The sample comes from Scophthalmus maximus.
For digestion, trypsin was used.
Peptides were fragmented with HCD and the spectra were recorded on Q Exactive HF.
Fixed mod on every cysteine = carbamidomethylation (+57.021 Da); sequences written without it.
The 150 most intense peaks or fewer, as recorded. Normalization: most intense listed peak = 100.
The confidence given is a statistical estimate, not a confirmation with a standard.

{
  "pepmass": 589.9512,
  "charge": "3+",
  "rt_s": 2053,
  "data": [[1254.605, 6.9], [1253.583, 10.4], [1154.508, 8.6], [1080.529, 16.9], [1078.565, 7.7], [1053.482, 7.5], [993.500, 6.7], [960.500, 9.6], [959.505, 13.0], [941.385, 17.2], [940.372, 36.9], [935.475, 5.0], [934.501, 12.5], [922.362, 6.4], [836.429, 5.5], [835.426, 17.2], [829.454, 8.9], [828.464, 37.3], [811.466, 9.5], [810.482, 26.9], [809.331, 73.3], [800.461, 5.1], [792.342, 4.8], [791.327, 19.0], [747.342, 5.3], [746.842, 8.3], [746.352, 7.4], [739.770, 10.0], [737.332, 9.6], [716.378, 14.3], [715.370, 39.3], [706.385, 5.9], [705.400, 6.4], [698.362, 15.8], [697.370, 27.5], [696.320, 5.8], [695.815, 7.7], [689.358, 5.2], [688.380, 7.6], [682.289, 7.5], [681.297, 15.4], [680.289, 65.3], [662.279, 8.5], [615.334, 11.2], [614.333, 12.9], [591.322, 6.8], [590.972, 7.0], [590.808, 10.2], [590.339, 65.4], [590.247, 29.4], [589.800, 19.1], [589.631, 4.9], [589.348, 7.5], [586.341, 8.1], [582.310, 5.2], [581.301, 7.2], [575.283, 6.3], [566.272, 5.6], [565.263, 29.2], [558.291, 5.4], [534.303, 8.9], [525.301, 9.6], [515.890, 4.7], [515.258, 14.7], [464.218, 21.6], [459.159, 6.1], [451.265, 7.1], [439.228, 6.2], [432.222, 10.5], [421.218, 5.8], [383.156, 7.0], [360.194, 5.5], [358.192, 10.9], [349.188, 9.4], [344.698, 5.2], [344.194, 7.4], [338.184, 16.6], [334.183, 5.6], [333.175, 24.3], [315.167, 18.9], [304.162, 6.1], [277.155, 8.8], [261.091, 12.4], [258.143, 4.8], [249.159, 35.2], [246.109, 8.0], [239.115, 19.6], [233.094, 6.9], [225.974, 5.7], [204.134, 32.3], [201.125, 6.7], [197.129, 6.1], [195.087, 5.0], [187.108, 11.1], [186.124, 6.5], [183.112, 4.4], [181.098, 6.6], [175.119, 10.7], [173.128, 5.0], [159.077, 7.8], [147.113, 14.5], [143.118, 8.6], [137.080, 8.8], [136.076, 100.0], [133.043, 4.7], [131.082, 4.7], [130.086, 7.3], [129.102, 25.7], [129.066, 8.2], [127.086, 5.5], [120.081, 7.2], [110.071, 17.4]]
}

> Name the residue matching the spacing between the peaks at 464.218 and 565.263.
Subtraction gives 101.045, which matches the residue mass of threonine (T) (101.048).

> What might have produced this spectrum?
YITHVTLMEDTMEGK
Confidence: 0.99

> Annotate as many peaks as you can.
imm H: 110.071
y1-H2O: 129.102
y1-NH3: 130.086
imm Y: 136.076
imm Y isotope: 137.080
y1: 147.113
internal VT-CO: 173.128
internal VT-H2O: 183.112
y2-H2O: 186.124
y2-NH3: 187.108
internal VT: 201.125
y2: 204.134
internal TM: 233.094
internal TH: 239.115
a2: 249.159
internal ME: 261.091
b2: 277.155
y3-H2O: 315.167
y3: 333.175
internal THV: 338.184
b6-H2O++: 349.188
b6++: 358.192
b3-H2O: 360.194
internal THVT: 439.228
internal ITHV: 451.265
y4: 464.218
b4: 515.258
y5: 565.263
b5: 614.333
y6-H2O: 662.279
y6: 680.289
y6 isotope: 681.297
y12++: 695.815
y12++ isotope: 696.320
b6-H2O: 697.370
b6: 715.370
b6 isotope: 716.378
y13-H2O++: 737.332
y13++: 746.352
y7-H2O: 791.327
a7: 800.461
y7: 809.331
b7: 828.464
y8-H2O: 922.362
y8: 940.372
b8: 959.505
y10: 1154.508
y11: 1253.583

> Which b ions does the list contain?
b2, b4, b5, b6, b7 and b8.

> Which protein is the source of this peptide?
protein S-acyltransferase (F2P81_010846, A0A6A4T706), residues 154 to 168; number of other genes with the same peptide: 1.